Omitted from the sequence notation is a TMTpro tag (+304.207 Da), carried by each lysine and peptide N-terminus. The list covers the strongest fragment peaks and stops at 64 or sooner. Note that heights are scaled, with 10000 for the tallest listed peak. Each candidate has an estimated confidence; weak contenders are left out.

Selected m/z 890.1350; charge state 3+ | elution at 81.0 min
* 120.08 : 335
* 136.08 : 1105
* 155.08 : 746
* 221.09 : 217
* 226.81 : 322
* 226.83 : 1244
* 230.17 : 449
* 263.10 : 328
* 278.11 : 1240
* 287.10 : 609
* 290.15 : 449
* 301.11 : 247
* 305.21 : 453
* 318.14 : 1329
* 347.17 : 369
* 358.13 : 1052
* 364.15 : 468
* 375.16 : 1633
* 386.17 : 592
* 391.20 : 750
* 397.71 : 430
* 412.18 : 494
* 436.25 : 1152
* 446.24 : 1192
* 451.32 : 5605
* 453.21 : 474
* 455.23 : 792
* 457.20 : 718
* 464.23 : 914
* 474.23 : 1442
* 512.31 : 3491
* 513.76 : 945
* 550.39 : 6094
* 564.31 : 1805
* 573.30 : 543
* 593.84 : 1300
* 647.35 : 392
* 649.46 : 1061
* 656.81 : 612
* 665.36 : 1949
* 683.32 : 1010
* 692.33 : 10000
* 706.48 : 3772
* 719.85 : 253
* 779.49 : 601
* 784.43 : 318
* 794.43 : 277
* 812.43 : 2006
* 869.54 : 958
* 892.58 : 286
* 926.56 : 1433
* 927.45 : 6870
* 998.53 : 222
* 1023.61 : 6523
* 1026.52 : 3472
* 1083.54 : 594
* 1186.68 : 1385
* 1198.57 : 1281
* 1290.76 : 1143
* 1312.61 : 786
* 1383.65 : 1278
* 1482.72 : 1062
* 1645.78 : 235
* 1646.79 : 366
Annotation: 927.45 (b5) | 1023.61 (y7) | 550.39 (y2) | 451.32 (y1) | 706.48 (y4) | 512.31 (y7^2) | 1026.52 (b6) | 812.43 (b4) | 665.36 (b3) | 564.31 (b2) | 375.16 (int(PGYG)) | 474.23 (int(PGYGV)) | 926.56 (y6) | 1186.68 (y8) | 318.14 (int(YPG)) | 593.84 (y8^2) | 1198.57 (b8) | 1383.65 (b10) | 278.11 (int(GYG)) | 436.25 (b1) | 136.08 (Y immonium) | 1482.72 (b11) | 649.46 (y3) | 358.13 (int(GDNA)) | 869.54 (y5) | 1312.61 (b9) | 155.08 (int(PG)) | 287.10 (int(GDN)) | 1083.54 (b7) | 386.17 (int(VGDN)) | 573.30 (int(PGYGVV)) | 364.15 (int(TFD)) | 305.21 (intact tag) | 647.35 (b3-18) | 1646.79 (b12 M+1) | 120.08 (F immonium) | 263.10 (int(FD)) | 784.43 (a4) | 301.11 (int(DNA)) | 1645.78 (b12) | 998.53 (a6) | 221.09 (int(GY))
Hits:
  MQTFDVGDNAVYPGYGVVK (0.99)
PTMs: only the fixed ones
Calculated mass: 2667.3864 Da
Share of listed intensity explained: 74%
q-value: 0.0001

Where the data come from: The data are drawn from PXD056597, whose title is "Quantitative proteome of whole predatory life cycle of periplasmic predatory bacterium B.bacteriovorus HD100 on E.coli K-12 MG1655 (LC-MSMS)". Species sampled: Bdellovibrio bacteriovorus HD100. Conditions of this sample: strain: HD100 and K-12 MG1655; material: cell pellet; genotype: wild type; medium: Ca/HEPES buffer. Protease for the digest: trypsin. Mass spectrometer: Orbitrap Fusion Lumos.